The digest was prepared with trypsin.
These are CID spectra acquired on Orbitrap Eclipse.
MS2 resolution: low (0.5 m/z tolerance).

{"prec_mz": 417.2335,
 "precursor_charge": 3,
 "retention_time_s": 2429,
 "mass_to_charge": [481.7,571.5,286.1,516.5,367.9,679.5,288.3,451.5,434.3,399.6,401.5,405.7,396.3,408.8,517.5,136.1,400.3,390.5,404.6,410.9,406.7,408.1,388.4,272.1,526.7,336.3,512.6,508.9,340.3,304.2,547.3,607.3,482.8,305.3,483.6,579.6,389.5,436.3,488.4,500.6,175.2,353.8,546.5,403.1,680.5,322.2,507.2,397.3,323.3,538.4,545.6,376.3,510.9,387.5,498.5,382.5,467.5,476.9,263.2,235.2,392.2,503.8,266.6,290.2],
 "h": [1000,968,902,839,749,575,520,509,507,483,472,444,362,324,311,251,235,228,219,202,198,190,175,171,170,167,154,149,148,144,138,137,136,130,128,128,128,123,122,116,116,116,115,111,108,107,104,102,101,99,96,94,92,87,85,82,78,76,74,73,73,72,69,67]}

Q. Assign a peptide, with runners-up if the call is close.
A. (tmtpro)-EHYVELR, probability 95%

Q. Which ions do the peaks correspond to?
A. 136.1 = imm(Y); 175.2 = y1; 288.3 = y2; 340.3 = y5++; 367.9 = b3++; 408.8 = y6++; 434.3 = b1; 481.7 = b5++; 516.5 = y4; 517.5 = y4 M+1; 538.4 = b6++; 571.5 = b2; 679.5 = y5; 680.5 = y5 M+1

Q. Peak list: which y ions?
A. y1, y2, y4, y5 and y6.

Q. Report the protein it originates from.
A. Nucleoside diphosphate kinase 3 (Nme3, Q9WV85), residues 67 to 73 (not unique: other genes encoding it, 1).

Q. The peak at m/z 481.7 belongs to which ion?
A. It is b5++ at m/z 481.7: the first 5 residues (EHYVE), charge 2+.

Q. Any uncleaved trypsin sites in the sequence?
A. None present.